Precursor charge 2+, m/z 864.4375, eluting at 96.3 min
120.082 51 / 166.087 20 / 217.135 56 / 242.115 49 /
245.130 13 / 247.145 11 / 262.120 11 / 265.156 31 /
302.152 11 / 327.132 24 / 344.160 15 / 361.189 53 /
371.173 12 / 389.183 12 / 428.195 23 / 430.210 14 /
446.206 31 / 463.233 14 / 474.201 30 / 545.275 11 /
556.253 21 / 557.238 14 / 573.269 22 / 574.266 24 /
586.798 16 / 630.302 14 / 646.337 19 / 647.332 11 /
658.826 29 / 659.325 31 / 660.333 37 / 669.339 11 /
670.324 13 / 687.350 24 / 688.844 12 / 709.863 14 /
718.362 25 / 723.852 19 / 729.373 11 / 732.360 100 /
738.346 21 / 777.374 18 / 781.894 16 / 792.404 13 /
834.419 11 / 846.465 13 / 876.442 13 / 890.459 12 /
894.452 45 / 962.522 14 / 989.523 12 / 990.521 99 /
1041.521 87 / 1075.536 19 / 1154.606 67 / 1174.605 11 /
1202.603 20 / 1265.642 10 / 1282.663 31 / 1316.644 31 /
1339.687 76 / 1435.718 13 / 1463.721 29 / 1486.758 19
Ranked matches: {"SGPFGQLFRPDNFVF": "tentative, 50%", "SGPFGQIFRPDNFVF": "tentative, 50%"}
The I/L forms fit the peaks equally well.
Fragment matches (first sequence): y(1) (166.087) | y(2) (265.156) | y(6) (738.346) | y(7) (894.452) | y(8) (1041.521) | y(9) (1154.606) | y(10) (1282.663) | y(11) (1339.687) | y(12) (1486.758) | y(13)++ (792.404) | b(3) (242.115) | b(4) (389.183) | b(5) (446.206) | b(6) (574.266) | b(7) (687.350) | b(8) (834.419) | b(9) (990.521) | b(11) (1202.603) | b(12) (1316.644) | b(12)++ (658.826) | b(13) (1463.721) | b(13)++ (732.360) | b(14)++ (781.894) | y(2)-H2O (247.145) | y(7)-H2O (876.442) | y(10)-NH3 (1265.642) | b(4)-H2O (371.173) | b(5)-H2O (428.195) | b(6)-H2O (556.253) | b(6)-NH3 (557.238) | b(7)-H2O (669.339) | b(7)-NH3 (670.324) | b(13)-NH3++ (723.852) | a(4) (361.189) | a(9) (962.522) | a(11) (1174.605) | a(13) (1435.718) | int PF-CO (217.135) | int PF (245.130) | int NF (262.120) | int GPF (302.152) | int PDN (327.132) | int PFGQ (430.210) | int PDNF (474.201) | int PDNFV (573.269) | imm F (120.082) | b(12)++ M+1 (659.325)

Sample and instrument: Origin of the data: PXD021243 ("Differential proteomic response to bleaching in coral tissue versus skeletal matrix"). Recorded for this sample: organism: Montipora capitata; material: skeletal matrix; treatment: non-bleached. Digestion of the proteins employed trypsin. Fragmentation: HCD; instrument: Q Exactive.